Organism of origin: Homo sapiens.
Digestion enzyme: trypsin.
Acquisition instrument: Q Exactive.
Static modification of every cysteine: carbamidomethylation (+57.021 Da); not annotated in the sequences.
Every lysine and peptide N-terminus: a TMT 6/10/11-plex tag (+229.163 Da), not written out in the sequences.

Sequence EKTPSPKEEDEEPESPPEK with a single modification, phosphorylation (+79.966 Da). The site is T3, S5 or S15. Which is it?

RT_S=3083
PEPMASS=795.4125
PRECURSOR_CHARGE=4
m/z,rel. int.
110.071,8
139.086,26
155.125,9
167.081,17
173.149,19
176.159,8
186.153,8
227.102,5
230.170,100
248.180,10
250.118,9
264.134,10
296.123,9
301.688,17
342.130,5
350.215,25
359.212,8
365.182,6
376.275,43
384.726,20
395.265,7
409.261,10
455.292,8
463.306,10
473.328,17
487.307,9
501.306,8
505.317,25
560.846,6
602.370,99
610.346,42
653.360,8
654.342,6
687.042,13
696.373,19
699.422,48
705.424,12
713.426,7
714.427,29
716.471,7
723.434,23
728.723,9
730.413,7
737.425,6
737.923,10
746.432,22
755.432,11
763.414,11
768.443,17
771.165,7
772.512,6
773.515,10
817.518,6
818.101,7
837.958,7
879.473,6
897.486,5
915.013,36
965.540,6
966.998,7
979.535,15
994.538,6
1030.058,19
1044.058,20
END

S15 is the modified position, so the peptide reads EKTPSPKEEDEEPES(+79.97)PPEK. Modification at S15 explains b(10)(3+) at 610.346, b(10)(2+) at 915.013 and b(12)(2+) at 1044.058; modification at S5 does not. Modification at S15 explains b(10)(3+) at 610.346, b(10)(2+) at 915.013 and b(12)(2+) at 1044.058; modification at T3 does not.

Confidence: confident, 99%
What each peak is: 227.102 [internal EP] | 230.170 [tag ion] | 301.688 [y(3)(2+)] | 350.215 [y(4)(2+)] | 359.212 [b(1)] | 376.275 [y(1)] | 384.726 [y(5)-H3PO4(2+)] | 409.261 [b(3)(2+)] | 487.307 [y(2)-H2O] | 501.306 [b(5)(2+)] | 505.317 [y(2)] | 602.370 [y(3)] | 610.346 [b(10)(3+)] | 653.360 [b(11)(3+)] | 696.373 [b(12)(3+)] | 699.422 [y(4)] | 716.471 [b(2)] | 728.723 [b(13)(3+)] | 768.443 [y(5)-H3PO4] | 817.518 [b(3)] | 897.486 [y(6)-H3PO4] | 915.013 [b(10)(2+)] | 979.535 [b(11)(2+)] | 994.538 [y(7)-H3PO4] | 1044.058 [b(12)(2+)]